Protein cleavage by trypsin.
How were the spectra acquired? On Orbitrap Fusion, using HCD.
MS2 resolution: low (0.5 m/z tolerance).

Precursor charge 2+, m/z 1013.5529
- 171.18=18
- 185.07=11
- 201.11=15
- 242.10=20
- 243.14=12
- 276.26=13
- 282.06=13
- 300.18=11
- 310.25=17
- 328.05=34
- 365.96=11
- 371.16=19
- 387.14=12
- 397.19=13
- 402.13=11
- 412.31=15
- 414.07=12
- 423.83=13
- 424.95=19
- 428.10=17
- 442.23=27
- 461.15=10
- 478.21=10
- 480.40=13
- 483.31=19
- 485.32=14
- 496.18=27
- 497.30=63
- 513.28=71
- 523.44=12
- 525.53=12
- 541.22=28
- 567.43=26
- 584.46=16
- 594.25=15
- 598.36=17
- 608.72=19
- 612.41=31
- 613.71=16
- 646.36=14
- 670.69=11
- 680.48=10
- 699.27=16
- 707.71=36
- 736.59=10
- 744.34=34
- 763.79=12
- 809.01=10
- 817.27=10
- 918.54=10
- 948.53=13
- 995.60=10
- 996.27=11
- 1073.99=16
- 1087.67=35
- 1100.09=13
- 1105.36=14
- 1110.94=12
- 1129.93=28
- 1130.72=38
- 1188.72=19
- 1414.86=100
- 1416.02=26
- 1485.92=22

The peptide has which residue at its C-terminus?
Arginine, R.

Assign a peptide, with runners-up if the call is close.
AVAEGLAPETPALVVFNATR (confident, 99%)

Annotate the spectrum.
{"b2+": 171.18, "b3+": 242.10, "y2+": 276.26, "b4+": 371.16, "b5+": 428.10, "y4+": 461.15, "a6+": 513.28, "b6-H2O+": 523.44, "b6+": 541.22, "a7+": 584.46, "b7-H2O+": 594.25, "b7+": 612.41, "y6+ or y13++": 707.71, "y10+": 1087.67, "y11+": 1188.72, "y13+": 1414.86, "y13+ M+1": 1416.02, "y14+": 1485.92}

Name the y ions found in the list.
y2, y4, y10, y11, y13 and y14.

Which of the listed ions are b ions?
b2, b3, b4, b5, b6 and b7.